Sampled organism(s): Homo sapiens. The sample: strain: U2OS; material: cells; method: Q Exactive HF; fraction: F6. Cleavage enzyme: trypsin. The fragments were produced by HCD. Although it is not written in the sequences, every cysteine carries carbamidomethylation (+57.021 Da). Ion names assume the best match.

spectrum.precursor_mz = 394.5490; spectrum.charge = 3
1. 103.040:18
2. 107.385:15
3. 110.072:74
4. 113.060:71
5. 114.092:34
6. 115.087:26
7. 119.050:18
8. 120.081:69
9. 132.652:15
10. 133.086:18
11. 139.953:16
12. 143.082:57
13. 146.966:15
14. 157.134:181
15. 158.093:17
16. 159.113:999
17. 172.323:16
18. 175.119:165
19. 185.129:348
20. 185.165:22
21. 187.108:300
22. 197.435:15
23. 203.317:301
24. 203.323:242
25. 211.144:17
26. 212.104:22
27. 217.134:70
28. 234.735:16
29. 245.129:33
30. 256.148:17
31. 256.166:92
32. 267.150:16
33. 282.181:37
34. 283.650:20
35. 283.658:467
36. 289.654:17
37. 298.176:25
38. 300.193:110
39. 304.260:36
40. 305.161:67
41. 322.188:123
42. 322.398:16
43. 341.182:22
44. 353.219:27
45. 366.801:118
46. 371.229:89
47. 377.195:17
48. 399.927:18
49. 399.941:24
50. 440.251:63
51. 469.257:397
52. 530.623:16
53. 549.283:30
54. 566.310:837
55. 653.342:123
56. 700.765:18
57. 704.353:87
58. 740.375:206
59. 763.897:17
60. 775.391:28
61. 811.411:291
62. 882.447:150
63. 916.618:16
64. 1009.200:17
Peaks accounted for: 115.087 = int. AA-CO | 120.081 = immonium F | 143.082 = int. AA | 157.134 = int. LA-CO | 158.093 = y1-NH3 | 159.113 = a2 | 175.119 = y1 | 185.129 = int. LA | 187.108 = b2 | 217.134 = int. PF-CO | 245.129 = int. PF | 256.166 = int. LAA | 282.181 = b3-H2O | 283.658 = y4 2+ | 300.193 = b3 | 305.161 = y2-NH3 | 322.188 = y2 | 353.219 = b4-H2O | 371.229 = b4 | 469.257 = y3 | 549.283 = y4-NH3 | 566.310 = y4 | 653.342 = y5 | 740.375 = y6 | 811.411 = y7 | 882.447 = y8
Leading candidate: SVLAASSPFFR
Conf.: 0.99
Could also be: none close
Molecular formula: C55H84N14O15
Error: +0.9 ppm
Share of listed intensity explained: 77%
Bond coverage: 9 of 10
Protein: Zinc finger and BTB domain-containing protein 4 (ZBTB4, Q9P1Z0)
Stretches of unproven order: S1-V2